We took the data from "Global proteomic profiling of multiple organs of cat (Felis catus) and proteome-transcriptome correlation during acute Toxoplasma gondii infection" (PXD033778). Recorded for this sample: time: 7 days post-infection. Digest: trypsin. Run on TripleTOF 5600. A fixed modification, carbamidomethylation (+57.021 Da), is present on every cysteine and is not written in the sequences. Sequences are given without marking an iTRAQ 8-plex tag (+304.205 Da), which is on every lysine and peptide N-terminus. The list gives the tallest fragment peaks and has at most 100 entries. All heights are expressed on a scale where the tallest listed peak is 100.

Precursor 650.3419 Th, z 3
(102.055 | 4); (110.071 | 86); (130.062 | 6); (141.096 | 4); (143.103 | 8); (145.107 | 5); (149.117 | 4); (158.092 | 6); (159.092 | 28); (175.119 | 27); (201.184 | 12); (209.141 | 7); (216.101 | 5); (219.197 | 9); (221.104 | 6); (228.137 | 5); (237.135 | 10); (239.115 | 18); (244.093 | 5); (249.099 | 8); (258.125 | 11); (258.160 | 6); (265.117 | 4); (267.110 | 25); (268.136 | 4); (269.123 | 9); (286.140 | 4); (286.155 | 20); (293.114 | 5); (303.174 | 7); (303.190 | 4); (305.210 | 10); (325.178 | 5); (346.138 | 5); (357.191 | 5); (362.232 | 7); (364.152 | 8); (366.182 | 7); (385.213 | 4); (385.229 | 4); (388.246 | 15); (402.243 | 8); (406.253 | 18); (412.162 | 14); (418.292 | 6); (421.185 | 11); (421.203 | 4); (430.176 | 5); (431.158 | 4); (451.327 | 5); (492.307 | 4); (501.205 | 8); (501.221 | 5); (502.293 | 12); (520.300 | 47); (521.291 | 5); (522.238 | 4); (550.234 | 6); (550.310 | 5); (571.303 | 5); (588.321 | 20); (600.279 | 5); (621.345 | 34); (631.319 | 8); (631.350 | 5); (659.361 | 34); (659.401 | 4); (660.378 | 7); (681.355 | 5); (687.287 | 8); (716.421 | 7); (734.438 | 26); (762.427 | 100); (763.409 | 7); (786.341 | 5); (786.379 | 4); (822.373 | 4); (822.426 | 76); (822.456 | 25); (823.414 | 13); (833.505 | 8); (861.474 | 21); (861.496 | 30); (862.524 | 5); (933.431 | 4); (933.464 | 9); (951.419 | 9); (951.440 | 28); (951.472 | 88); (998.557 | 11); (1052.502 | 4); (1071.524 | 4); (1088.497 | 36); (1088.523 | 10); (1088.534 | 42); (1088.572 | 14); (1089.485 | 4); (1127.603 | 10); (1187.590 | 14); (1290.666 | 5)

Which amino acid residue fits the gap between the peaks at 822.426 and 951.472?
The gap amounts to 129.046; the matching residue is glutamate (E) at residue mass 129.043.

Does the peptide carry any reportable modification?
Negative.

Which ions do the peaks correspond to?
175.119 is y1+ | 303.174 is y2+ | 402.243 is y3+ | 588.321 is y4+ | 659.361 is y5+ | 822.426 is y6+ | 951.472 is y7+ | 1088.523 is y8+ | 1187.590 is y9+ | 406.253 is b1+ | 520.300 is b2+ | 762.427 is b4+ | 861.496 is b5+ | 998.557 is b6+ | 1127.603 is b7+ | 1290.666 is b8+ | 681.355 is b9++ | 158.092 is y1-NH3+ | 286.155 is y2-NH3+ | 385.213 is y3-NH3+ | 571.303 is y4-NH3+ | 933.464 is y7-H2O+ | 502.293 is b2-H2O+ | 492.307 is a2+ | 621.345 is a3+ | 734.438 is a4+ | 833.505 is a5+ | 209.141 is VH-CO internal | 237.135 is VH internal | 239.115 is HE-CO internal | 244.093 is NE internal | 249.099 is HE-H2O internal | 258.125 is AW internal | 265.117 is EY-CO internal | 267.110 is HE internal | 293.114 is EY internal | 346.138 is EYA-H2O internal | 357.191 is AWV internal | 364.152 is EYA internal | 421.185 is YAW internal | 501.205 is HEYA internal | 102.055 is immonium E | 110.071 is immonium H | 159.092 is immonium W | 305.210 is cleaved tag

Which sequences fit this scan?
TNELVHEYAWVQR, confident

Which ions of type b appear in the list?
b1, b2, b4, b5, b6, b7, b8 and b9.

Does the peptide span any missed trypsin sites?
No missed sites.

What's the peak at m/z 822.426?
m/z 822.426, ion y6+, the last 6 residues (YAWVQR), charge 1+.

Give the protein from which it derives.
ADP-ribosyl cyclase/cyclic ADP-ribose hydrolase 1 (CD38, A0ABI7YHT3), residues 135 to 147.